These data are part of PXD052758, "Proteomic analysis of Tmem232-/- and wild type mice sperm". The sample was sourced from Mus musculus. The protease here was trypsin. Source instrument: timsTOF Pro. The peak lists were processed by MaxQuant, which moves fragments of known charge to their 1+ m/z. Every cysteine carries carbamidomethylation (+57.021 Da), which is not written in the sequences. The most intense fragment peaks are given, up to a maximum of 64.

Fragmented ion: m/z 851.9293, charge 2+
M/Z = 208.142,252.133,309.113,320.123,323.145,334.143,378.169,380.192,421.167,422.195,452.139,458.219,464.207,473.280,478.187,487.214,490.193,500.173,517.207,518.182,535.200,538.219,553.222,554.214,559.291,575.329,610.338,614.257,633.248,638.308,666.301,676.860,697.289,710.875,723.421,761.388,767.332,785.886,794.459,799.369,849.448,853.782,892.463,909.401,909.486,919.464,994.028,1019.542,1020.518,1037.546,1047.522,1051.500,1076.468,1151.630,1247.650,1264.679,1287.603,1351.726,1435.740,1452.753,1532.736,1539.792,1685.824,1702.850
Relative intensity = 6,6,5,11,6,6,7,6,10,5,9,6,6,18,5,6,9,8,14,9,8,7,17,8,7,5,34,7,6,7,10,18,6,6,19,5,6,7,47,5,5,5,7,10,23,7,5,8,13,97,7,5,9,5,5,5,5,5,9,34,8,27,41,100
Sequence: YSTSNIQDALHGQLR (near certain)
Mods: none
Monoisotopic mass: 1701.8434 Da
Share of listed intensity explained: 63%
Protein match: PDZ and LIM domain protein 3 (Pdlim3, O70209)
Position in protein: 150-164
Protein's organism: Mus musculus
Precursor neutral mass: 1701.844 Da
Order not shown by the fragments: Q13-R15
Labelled peaks:
HGQ internal: 323.145
b3-H2O: 334.143
b4-H2O: 421.167
y4: 473.280
b5: 553.222
y5: 610.338
a6: 638.308
b6: 666.301
y6: 723.421
y14-H2O^2: 761.388
y7: 794.459
y8-NH3: 892.463
b8: 909.401
y8: 909.486
y9-H2O: 1019.542
y9-NH3: 1020.518
y9: 1037.546
y11-NH3: 1247.650
y11: 1264.679
b12: 1287.603
y12: 1351.726
y13-NH3: 1435.740
y13: 1452.753
y14: 1539.792
precursor: 1702.850